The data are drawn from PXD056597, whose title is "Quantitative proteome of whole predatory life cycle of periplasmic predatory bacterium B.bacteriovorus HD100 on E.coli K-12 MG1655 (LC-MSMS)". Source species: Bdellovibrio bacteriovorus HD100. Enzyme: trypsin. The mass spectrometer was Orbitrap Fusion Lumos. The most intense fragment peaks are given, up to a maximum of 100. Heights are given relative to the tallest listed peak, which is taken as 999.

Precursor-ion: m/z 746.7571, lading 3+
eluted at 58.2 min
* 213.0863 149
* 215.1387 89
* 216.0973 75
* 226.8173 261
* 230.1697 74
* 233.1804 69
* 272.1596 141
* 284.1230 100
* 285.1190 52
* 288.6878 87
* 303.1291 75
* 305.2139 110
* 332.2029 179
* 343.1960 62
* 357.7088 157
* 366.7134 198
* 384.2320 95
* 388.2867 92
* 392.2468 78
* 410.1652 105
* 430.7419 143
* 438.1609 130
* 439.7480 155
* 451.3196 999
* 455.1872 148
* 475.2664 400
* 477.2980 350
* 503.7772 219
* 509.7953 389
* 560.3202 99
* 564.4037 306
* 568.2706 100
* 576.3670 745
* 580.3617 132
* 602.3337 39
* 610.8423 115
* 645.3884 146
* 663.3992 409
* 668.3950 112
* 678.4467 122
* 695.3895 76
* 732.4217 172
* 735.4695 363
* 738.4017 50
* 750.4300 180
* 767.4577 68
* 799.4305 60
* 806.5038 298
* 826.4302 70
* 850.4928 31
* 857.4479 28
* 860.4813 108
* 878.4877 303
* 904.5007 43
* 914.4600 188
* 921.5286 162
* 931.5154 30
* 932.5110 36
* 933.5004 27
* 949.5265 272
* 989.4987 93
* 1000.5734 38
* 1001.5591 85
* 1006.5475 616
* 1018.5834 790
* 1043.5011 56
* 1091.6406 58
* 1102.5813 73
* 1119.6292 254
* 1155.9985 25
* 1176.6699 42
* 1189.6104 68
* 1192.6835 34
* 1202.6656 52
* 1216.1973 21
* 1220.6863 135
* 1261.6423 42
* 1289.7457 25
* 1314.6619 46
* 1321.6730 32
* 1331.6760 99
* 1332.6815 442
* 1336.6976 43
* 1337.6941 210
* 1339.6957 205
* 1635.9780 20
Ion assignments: y1 +K(tmtpro) 451.32, y2 +I 564.40, y3 +N 678.45, y4 +G 735.47, y5 +A 806.50, y6 +D 921.53, y7 +P 1018.58, y7 2+ 509.80, y8 2+ +T 560.32, y10 +GL 1289.75, b2 +(tmtpro)-TA 477.30, b3 +V 576.37, b4 +S 663.40, b5 +S 750.43, b6 +Q 878.49, b7 +A 949.53, b8 +G 1006.55, b9 +L 1119.63, b10 +T 1220.69, y6-NH3 904.50, y7-H2O 1000.57, y7-NH3 1001.56, b4-H2O 645.39, b5-H2O 732.42, b6-H2O 860.48, b7-H2O 931.52, b10-H2O 1202.67, a6 850.49, a9 1091.64, a10 1192.68, internal PD 213.09, internal LT 215.14, internal SQ 216.10, internal GLT 272.16, internal PDA 284.12, internal SSQ-H2O 285.12, internal SSQ 303.13, internal AGLT 343.20, internal PDAGN 455.19, internal PDAGNI 568.27, cleaved tag 305.21
ID: (tmtpro)-TAVSSQAGLTPDAGNIK(tmtpro)
Est. probability: 0.99
Other candidates: none
Mods: a TMTpro tag on the N-terminus and a TMTpro tag on K17; Molecular formula: C84[13C]14H166N22[15N]4O32; Calculated mass: 2237.2513 Da; Mass error: -0.8 ppm; Explained intensity: 64%; Organism: Bdellovibrio bacteriovorus
Likely also present: (tmtpro)-SLYMDEK(tmtpro), charge 2, m/z 747.41; its peaks: y2 580.36, b3 668.40, y3 695.39, b4 799.43, y4 826.43, b5 914.46, y5 989.50, b6 1043.50, y6 1102.58